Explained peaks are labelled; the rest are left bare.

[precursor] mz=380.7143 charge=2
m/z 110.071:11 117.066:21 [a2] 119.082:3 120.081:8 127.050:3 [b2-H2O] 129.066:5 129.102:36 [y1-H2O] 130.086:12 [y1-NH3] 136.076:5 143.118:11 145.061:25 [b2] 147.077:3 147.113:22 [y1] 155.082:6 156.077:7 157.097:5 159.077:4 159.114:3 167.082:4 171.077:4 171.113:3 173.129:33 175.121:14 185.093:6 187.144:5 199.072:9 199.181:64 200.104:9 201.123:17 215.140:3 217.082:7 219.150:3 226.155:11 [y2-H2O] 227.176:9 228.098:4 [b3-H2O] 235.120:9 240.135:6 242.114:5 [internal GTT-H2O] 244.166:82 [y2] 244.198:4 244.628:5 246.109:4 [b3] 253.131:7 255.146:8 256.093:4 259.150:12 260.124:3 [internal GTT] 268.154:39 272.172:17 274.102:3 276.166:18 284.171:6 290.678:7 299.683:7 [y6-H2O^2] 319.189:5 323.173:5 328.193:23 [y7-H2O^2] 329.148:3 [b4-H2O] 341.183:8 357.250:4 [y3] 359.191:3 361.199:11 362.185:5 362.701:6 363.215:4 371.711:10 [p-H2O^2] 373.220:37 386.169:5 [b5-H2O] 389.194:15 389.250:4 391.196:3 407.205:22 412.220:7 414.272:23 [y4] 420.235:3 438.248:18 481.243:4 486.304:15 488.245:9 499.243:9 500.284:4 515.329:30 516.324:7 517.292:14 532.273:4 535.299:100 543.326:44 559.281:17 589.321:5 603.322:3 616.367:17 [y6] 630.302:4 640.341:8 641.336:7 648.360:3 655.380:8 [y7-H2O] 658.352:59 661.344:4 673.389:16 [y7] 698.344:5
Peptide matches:
1. SGTTGLPK: 0.99
Chemical formula: C32H57N9O12; Intensity explained: 27%; Bonds covered: 7 of 7; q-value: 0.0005; Precursor neutral mass: 759.414 Da; Peptide ends: one end was not made by the enzyme; Order taken from the database: none

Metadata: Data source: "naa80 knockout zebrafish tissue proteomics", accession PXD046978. Species of origin: Danio rerio. Proteolysis: trypsin. Setup: Orbitrap Exploris 480, HCD.